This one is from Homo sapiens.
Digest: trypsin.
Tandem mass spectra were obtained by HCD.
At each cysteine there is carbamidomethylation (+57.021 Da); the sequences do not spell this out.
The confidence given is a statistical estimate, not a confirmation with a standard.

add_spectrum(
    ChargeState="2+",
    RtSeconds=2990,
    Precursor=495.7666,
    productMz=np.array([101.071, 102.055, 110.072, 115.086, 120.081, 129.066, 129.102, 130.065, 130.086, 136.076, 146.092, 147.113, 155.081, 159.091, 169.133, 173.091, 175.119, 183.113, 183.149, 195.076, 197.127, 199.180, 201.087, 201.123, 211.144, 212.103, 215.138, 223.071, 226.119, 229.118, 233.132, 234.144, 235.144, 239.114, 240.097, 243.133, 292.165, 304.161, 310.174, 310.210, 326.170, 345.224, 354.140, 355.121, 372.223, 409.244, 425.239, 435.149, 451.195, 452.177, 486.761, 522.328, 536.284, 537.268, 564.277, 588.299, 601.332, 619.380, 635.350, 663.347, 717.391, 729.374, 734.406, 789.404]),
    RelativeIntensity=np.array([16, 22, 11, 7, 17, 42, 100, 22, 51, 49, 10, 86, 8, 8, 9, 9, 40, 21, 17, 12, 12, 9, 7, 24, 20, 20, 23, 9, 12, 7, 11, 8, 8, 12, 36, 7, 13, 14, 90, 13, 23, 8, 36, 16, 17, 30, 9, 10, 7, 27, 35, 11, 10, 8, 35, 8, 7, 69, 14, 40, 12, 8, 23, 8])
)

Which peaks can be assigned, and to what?
147.113 [y1 +K] | 310.174 [y2 +Y] | 409.244 [y3 +V] | 522.328 [y4 +L] | 619.380 [y5 +P] | 734.406 [y6 +D] | 129.102 [y1-H2O] | 130.086 [y1-NH3] | 292.165 [y2-H2O] | 239.114 [b2-H2O] | 240.097 [b2-NH3] | 354.140 [b3-H2O] | 355.121 [b3-NH3] | 451.195 [b4-H2O] | 452.177 [b4-NH3] | 564.277 [b5-H2O] | 663.347 [b6-H2O] | 101.071 [a1] | 486.761 [precursor-H2O++] | 183.149 [internal PL-CO] | 211.144 [internal PL] | 310.210 [internal PLV] | 326.170 [internal DPL] | 425.239 [internal DPLV] | 136.076 [imm Y]

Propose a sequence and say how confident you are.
{"QQDPLVYK": "99%"}

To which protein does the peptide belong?
Long-chain-fatty-acid--CoA ligase ACSBG2 (ACSBG2, Q5FVE4), residues 598 to 605.

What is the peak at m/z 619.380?
Assignment for m/z 619.380: y5, i.e. the last 5 residues (PLVYK), charge 1+.

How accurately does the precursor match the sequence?
Calc. m/z 495.7664, error +0.5 ppm.

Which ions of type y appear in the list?
y1, y2, y3, y4, y5 and y6.